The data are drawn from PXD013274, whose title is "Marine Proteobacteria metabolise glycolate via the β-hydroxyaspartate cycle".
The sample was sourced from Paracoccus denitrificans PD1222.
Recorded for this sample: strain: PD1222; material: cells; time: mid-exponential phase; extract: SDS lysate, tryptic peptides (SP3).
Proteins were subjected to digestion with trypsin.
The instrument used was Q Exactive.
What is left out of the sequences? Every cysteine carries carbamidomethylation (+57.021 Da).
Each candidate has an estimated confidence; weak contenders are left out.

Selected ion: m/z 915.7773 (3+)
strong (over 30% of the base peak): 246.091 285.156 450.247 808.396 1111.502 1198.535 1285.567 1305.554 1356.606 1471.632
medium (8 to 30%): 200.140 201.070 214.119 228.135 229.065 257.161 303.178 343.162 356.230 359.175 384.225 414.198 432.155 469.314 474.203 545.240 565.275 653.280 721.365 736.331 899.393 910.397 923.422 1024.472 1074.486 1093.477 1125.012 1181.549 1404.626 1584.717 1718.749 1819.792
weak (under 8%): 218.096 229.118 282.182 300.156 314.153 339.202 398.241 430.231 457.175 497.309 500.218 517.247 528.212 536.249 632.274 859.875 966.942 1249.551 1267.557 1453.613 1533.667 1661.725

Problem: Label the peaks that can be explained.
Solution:
- y4, 536.25
- y6 +AE, 736.33
- y7 +Y, 899.39
- y9 +GH, 1093.48
- y11 +PD, 1305.55
- y11++, 653.28
- y12 +V, 1404.63
- y13 +E, 1533.67
- y15 +GA, 1661.73
- y16 +G, 1718.75
- y16++, 859.88
- y17 +T, 1819.79
- y17++, 910.40
- y18++ +L, 966.94
- y21++ +GSA, 1074.49
- y22++ +T, 1125.01
- y23++ +L, 1181.55
- b3 +GVG, 214.12
- b4 +A, 285.16
- b5 +V, 384.23
- b6 +L, 497.31
- a4, 257.16
- a5, 356.23
- a6, 469.31
- internal VGA, 228.14
- internal AEV, 300.16

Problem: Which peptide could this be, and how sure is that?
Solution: GVGAVLTGSALTGGAEVPDGHYAEETMR [firm]
Probably co-isolated: MNIDASSSTDSGVDFGAR, 2+, precursor 915.40. Ions: b2 246.09, y3 303.18, b3 359.18, y4 450.25, b4 474.20, b5 545.24, y5 565.28, b6 632.27, y7 721.37, y8 808.40, y9 923.42, y10 1024.47, y11 1111.50, y12 1198.54, y13 1285.57, y14 1356.61, y15 1471.63, y16 1584.72